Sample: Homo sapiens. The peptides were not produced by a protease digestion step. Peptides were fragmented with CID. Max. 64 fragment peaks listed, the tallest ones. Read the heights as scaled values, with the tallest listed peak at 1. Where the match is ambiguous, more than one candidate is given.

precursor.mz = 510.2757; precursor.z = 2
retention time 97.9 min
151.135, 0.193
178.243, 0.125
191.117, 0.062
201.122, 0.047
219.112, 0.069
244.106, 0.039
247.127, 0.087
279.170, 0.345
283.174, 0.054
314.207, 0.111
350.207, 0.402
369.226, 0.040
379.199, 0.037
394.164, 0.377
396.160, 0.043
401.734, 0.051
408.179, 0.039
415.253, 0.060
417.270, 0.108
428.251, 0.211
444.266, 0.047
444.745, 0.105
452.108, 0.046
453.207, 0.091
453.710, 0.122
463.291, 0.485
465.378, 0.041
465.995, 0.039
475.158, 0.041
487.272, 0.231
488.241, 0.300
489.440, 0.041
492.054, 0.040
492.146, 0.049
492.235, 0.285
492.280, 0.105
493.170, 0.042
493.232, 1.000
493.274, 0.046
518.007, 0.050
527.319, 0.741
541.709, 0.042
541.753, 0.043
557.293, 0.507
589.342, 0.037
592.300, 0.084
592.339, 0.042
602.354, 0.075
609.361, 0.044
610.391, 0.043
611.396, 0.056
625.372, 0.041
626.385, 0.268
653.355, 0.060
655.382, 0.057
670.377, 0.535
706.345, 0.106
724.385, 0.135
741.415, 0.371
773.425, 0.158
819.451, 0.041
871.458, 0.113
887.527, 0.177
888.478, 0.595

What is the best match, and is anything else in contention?
#1 SLLNVVM[+15.9949]DL - 99%

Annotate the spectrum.
y(2) = 247.13, y(3) = 394.16, y(4) = 493.23, y(5) = 592.30, y(6) = 706.35, b(2) = 201.12, b(3) = 314.21, b(4) = 428.25, b(5) = 527.32, b(6) = 626.39, b(7) = 773.43, b(6)-NH3 = 609.36

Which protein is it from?
Chromodomain-helicase-DNA-binding protein 4 (CHD4, Q14839), residues 1007 to 1015.

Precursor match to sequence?
0.0 ppm, based on a calculated m/z of 510.2757.

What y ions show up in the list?
y2, y3, y4, y5 and y6.